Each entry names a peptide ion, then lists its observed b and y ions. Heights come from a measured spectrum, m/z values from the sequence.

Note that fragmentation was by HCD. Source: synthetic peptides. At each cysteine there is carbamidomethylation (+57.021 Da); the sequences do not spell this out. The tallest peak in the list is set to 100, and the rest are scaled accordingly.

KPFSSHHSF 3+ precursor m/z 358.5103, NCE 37
166.086: 79.05 "y1"
226.155: 9.17 "b2"
253.118: 23.83 "y2"
390.177: 100.00 "y3"
460.255: 10.30 "b4"
527.236: 8.73 "y4"
614.268: 14.15 "y5"
701.300: 43.19 "y6"
848.369: 27.61 "y7"

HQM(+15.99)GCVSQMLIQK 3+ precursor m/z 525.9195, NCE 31
147.113: 21.48 "y1"
207.084: 9.99 "b3^2"
235.594: 6.88 "b4^2"
266.125: 10.69 "b2"
275.171: 30.40 "y2"
315.610: 19.57 "b5^2"
365.144: 7.01 "b6^2"
388.255: 29.88 "y3"
408.660: 24.57 "b7^2"
413.160: 6.54 "b3"
424.239: 1.88 "y7^2"
470.182: 21.40 "b4"
472.689: 2.38 "b8^2"
501.340: 33.08 "y4"
538.210: 9.97 "b9^2"
630.212: 100.00 "b5"
632.380: 52.78 "y5"
729.281: 39.38 "b6"
760.439: 33.28 "y6"
816.313: 2.88 "b7"
847.471: 71.58 "y7"
944.371: 15.78 "b8"
946.539: 9.81 "y8"
1075.412: 5.46 "b9"
1188.496: 2.74 "b10"

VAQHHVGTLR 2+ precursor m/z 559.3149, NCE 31
171.113: 9.39 "b2"
175.119: 12.30 "y1"
288.203: 2.34 "y2"
299.171: 9.28 "b3"
341.703: 16.21 "y6^2"
389.251: 2.98 "y3"
410.233: 59.67 "y7^2"
436.230: 15.65 "b4"
446.272: 41.60 "y4"
472.259: 2.14 "b9^2"
474.262: 13.88 "y8^2"
509.781: 44.29 "y9^2"
545.341: 48.27 "y5"
573.289: 16.27 "b5"
672.358: 13.27 "b6"
682.399: 100.00 "y6"
729.379: 2.30 "b7"
819.458: 52.64 "y7"
943.511: 3.30 "b9"
947.517: 10.85 "y8"
1018.554: 3.00 "y9"

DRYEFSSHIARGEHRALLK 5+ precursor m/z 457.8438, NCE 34
147.113: 48.51 "y1"
260.197: 10.45 "y2"
272.135: 31.18 "b2"
282.624: 3.83 "b4^2"
369.243: 11.85 "y6^2"
384.232: 2.75 "y10^3"
421.926: 9.98 "y11^3"
435.199: 33.15 "b3"
462.275: 7.62 "y8^2"
467.613: 50.54 "y12^3"
496.623: 34.28 "y13^3"
525.634: 38.38 "y14^3"
564.241: 100.00 "b4"
574.657: 9.47 "y15^3"
575.844: 25.22 "y10^2"
632.386: 57.23 "y11^2"
638.310: 4.74 "b16^3"
676.005: 4.26 "b17^3"
700.915: 20.04 "y12^2"
711.310: 17.26 "b5"
744.431: 8.48 "y13^2"
787.947: 4.79 "y14^2"
798.342: 6.36 "b6"
885.374: 6.42 "b7"

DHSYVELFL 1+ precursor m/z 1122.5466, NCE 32
253.093: 100.00 "b2"
340.125: 83.06 "b3"
503.188: 53.22 "b4"
602.257: 51.76 "b5"
731.299: 76.90 "b6"
844.384: 25.73 "b7"
991.452: 5.07 "b8"